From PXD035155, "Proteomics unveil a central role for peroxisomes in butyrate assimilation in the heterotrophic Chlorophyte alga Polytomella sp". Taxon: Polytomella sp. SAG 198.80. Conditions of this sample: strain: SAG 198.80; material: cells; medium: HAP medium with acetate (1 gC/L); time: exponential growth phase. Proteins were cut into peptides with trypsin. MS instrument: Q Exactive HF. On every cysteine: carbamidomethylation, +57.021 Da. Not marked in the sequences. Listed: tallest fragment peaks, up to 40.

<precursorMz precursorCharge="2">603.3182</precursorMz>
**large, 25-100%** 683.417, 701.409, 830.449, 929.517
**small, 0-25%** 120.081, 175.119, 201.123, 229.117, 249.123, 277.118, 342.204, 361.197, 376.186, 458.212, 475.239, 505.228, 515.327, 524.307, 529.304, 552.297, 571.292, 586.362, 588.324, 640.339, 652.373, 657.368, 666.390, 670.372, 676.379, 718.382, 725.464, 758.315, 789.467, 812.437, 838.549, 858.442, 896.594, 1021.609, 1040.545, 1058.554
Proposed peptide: FEVELLNWR 99%
PTMs: none
Chemical formula: C57H84N14O15
Monoisotopic mass: 1204.6241 Da
Mass error: -1.8 ppm
Bonds covered: 8 of 8
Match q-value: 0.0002
From protein: peptidylprolyl isomerase (PPAR00522_LOCUS7762, A0A7S0UYM0)
Peak identities:
175.119	y1
361.197	y2
475.239	y3
588.324	y4
701.409	y5
830.449	y6
929.517	y7
1058.554	y8
277.118	b2
376.186	b3
505.228	b4
458.212	y3-NH3
571.292	y4-NH3
812.437	y6-H2O
1040.545	y8-H2O
249.123	a2
201.123	EV-CO internal
229.117	EV internal
342.204	VEL internal
120.081	Imm-F